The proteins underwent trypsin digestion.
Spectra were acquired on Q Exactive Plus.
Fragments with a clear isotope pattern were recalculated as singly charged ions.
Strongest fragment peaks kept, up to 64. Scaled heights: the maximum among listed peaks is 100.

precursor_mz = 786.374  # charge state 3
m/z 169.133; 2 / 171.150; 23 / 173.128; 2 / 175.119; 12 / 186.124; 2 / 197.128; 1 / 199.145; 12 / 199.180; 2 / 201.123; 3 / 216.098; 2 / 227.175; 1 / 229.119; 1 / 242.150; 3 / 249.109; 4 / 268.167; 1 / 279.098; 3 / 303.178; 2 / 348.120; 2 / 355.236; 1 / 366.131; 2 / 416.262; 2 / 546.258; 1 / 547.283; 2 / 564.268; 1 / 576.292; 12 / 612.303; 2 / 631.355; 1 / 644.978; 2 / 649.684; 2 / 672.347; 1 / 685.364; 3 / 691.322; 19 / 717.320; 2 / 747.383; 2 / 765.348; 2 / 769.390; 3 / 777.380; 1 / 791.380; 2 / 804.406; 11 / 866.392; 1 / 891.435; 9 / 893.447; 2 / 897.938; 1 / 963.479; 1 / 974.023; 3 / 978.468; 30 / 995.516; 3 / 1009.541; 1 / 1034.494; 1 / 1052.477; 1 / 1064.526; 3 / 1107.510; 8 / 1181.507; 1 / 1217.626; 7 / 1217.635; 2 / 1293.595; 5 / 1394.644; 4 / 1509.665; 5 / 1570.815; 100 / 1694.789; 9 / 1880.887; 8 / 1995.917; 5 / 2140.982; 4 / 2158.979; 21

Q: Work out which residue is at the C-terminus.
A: R, arginine.

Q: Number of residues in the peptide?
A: A total of 20 residues.

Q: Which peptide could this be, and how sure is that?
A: VVYDSVGKDTWESSLDC(+57.02)LQR - 0.99

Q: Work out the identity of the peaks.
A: y1 at 175.119, y2 at 303.178, y3 at 416.262, y4 at 576.292, y5 at 691.322, y6 at 804.406, y7 at 891.435, y8 at 978.468, y9 at 1107.510, y10 at 1293.595, y11 at 1394.644, y12 at 1509.665, y14 at 1694.789, y16 at 1880.887, y17 at 1995.917, y18 at 2158.979, b2 at 199.145, b5 at 564.268, b9 at 963.479, b10 at 1064.526, y18-18 at 2140.982, b5-18 at 546.258, a2 at 171.150, internal SL-28 at 173.128, internal GK at 186.124, internal SL at 201.123, internal LD at 229.119, internal LQ at 242.150, internal YD at 279.098, internal YDS-18 at 348.120, internal YDS at 366.131